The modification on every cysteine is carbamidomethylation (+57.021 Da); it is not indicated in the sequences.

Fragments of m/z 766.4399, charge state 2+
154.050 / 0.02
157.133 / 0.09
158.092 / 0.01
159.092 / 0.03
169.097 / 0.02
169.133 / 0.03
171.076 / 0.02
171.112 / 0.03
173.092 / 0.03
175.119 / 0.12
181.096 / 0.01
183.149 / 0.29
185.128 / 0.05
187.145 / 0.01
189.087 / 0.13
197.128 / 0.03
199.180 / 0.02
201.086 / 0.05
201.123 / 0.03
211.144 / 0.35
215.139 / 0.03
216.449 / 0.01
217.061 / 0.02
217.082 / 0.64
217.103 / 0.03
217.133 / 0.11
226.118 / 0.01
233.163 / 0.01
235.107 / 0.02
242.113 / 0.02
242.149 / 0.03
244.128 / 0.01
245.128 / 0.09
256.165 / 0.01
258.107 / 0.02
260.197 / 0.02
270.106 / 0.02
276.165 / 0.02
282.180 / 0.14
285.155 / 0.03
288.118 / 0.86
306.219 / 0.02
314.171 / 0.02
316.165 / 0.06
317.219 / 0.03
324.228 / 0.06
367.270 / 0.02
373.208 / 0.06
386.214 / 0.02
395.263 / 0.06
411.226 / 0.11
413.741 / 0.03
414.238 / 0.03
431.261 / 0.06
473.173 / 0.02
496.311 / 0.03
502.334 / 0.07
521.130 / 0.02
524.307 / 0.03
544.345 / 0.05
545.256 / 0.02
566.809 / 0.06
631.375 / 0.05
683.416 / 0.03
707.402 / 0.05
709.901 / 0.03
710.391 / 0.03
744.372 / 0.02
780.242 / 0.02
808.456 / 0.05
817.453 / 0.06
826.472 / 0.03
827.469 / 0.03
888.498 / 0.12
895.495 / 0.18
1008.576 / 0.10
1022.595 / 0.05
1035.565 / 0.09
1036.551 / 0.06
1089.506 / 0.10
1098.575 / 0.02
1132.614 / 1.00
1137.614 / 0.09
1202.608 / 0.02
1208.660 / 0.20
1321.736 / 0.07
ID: LPLAEISTYLNGLK
Reliability: 0.99
Competing matches: none close
Modifications: none
Formula: C71H118N16O21
Precursor mass error: -0.3 ppm
Intensity explained: 31%
Bond coverage: 12 of 13
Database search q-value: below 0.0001
Protein match: Outer membrane lipoprotein carrier protein LolA, putative (SPO3415, Q5LMZ7)
Location: 23-36
Fragment annotation: 183.149 a2 | 211.144 b2 | 260.197 y2 | 282.180 int PLA | 285.155 int LNG | 306.219 b3-H2O | 314.171 int LAE | 317.219 y3 | 324.228 b3 | 367.270 a4 | 395.263 b4 | 411.226 int PLAE | 414.238 y4-NH3 | 431.261 y4 | 496.311 a5 | 524.307 b5 | 544.345 y5 | 707.402 y6 | 709.901 y13++ | 808.456 y7 | 895.495 y8 | 1008.576 y9 | 1137.614 y10 | 1208.660 y11 | 1321.736 y12
Likely interfering peptide: SEAIPFAWELITR (2+, m/z 766.91): 175.119 y1 | 217.082 b2 | 276.165 y2 | 288.118 b3 | 502.334 y4 | 631.375 y5 | 817.453 y6 | 888.498 y7 | 1035.565 y8 | 1132.614 y9

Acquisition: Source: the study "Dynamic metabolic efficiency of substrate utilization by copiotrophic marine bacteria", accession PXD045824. Species in the dataset: Alteromonas macleodii and Ruegeria pomeroyi DSS-3. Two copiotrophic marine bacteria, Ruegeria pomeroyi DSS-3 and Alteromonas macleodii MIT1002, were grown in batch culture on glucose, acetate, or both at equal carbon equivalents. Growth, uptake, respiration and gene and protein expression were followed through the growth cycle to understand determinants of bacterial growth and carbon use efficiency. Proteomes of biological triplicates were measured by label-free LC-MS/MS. The sample was digested using trypsin. Tandem mass spectra were obtained on Orbitrap Fusion.